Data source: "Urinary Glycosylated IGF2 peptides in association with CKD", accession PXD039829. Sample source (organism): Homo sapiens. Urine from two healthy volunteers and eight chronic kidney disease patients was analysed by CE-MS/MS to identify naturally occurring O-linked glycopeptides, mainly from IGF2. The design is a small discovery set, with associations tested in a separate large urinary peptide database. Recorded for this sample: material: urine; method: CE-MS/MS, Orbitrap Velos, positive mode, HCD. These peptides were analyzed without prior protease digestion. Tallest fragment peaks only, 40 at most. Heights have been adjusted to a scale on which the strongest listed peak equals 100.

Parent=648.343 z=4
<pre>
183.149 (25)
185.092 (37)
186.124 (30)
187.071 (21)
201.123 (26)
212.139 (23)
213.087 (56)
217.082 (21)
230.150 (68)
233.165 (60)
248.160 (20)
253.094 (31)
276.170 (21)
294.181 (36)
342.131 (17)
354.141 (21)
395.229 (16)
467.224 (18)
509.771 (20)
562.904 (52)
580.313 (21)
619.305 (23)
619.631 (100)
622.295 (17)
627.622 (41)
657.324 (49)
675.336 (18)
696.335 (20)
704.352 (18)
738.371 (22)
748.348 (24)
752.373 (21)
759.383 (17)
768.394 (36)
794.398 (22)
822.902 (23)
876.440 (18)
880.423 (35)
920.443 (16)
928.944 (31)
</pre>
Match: PDEGKLQHLENELTHDIITKFL
Confidence: 0.70
Competing matches: LPDEGKLQHLENELTHDIITKF (0.20)
The fragments do not clearly separate these candidates.
Precursor neutral mass: 2589.343 Da
Peak identities, taking the likeliest candidate: 619.631 is b16+++, 213.087 is b2+, 657.324 is b17+++, 185.092 is a2+, 768.394 is b7+, 928.944 is b16++, 752.373 is b13++, 354.141 is int(THD), 509.771 is b9++, 467.224 is int(LTHD), 342.131 is b3+